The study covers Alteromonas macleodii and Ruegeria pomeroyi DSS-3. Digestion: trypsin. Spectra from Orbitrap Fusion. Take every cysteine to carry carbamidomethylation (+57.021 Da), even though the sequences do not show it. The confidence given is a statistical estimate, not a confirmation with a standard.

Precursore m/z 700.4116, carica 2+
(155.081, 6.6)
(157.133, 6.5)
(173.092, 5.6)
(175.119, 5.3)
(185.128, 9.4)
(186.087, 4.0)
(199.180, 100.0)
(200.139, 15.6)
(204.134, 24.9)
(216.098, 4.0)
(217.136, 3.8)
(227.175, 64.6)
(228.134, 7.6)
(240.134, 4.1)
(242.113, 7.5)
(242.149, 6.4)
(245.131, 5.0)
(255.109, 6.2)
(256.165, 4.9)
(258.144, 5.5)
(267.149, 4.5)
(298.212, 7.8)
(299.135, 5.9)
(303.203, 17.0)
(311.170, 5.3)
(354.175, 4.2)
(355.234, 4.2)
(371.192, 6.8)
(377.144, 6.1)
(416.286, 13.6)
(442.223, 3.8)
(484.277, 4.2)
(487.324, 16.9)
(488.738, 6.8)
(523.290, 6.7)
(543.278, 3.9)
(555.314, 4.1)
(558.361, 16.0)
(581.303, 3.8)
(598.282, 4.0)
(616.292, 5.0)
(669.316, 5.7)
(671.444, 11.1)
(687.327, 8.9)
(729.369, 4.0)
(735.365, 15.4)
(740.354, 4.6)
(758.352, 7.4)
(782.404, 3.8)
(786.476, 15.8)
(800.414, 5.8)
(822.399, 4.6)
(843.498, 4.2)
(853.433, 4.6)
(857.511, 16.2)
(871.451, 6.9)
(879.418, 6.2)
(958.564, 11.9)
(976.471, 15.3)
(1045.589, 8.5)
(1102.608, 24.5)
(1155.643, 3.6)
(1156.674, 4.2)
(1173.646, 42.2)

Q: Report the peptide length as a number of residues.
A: The peptide has 15 residues.

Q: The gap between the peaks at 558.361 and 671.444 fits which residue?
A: Gap: 113.083 | Match: leucine or isoleucine (L/I) | Residue mass: 113.084

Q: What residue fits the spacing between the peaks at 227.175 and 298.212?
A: It works out to 71.037, which fits alanine (A) (residue mass 71.037).

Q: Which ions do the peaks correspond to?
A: 204.134 y2, 303.203 y3, 416.286 y4, 487.324 y5, 558.361 y6, 671.444 y7, 786.476 y8, 857.511 y9, 958.564 y10, 1045.589 y11, 1102.608 y12, 1173.646 y13, 227.175 b2, 298.212 b3, 355.234 b4, 1155.643 y13-H2O, 199.180 a2, 155.081 internal TA-H2O, 157.133 internal LA-CO, 173.092 internal TA, 185.128 internal LA, 216.098 internal AGS, 242.149 internal LAG, 256.165 internal LAA, 371.192 internal ADLA

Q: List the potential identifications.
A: LLAGSTADLAALVGK, almost certain
Apparently also in the isolation window: NINASVFFGGDPGSPDTFQK, 3+, precursor 700.00. Ions: 228.134 b2, 523.290 y4, 735.365 y6, 822.399 y7, 879.418 y8, 976.471 y9